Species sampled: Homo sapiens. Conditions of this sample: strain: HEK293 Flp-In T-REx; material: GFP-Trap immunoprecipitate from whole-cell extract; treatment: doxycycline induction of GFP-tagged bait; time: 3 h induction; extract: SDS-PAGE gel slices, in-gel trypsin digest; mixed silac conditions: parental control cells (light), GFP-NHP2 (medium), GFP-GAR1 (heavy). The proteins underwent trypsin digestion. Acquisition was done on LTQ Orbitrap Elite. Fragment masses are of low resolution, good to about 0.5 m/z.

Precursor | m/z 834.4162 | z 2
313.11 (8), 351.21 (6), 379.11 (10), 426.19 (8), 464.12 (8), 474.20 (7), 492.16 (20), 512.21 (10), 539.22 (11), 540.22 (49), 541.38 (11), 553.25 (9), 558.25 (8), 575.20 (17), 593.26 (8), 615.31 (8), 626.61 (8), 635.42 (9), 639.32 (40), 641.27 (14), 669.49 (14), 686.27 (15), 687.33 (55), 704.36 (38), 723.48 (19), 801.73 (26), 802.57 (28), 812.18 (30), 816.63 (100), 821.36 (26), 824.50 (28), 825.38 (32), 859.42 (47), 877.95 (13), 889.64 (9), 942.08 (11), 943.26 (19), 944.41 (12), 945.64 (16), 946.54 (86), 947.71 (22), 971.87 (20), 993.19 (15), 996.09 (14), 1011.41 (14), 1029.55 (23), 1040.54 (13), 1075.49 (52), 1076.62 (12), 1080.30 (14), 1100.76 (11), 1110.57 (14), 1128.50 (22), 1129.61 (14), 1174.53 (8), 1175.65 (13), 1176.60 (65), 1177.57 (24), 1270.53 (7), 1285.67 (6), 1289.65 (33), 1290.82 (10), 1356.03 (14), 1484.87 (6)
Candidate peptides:
1) TGGYLTESGYVNLQR[Label:13C(6)15N(4)] | very high, 99%
PTMs: a heavy SILAC label on R15
Elemental formula: C66[13C]6H112N16[15N]4O25
Error: -0.7 ppm
Explained intensity: 54%
Bond coverage: 10 of 14
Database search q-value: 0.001
Protein match: 5'-3' exoribonuclease 2 (XRN2, Q9H0D6)
Position in protein: 374-388
Peak identities: 313.11 [y2], 426.19 [y3], 540.22 [y4], 639.32 [y5], 802.57 [y6], 859.42 [y7], 946.54 [y8], 1075.49 [y9], 1176.60 [y10], 1289.65 [y11], 379.11 [b4], 492.16 [b5], 593.26 [b6], 1029.55 [b10], 1128.50 [b11], 474.20 [b5-18], 575.20 [b6-18], 704.36 [b7-18], 1011.41 [b10-18], 1110.57 [b11-18], 351.21 [a4], 825.38 [precursor-18^2], 541.38 [y4 isotope], 947.71 [y8 isotope], 1076.62 [y9 isotope], 1129.61 [b11 isotope], 1177.57 [y10 isotope], 1290.82 [y11 isotope]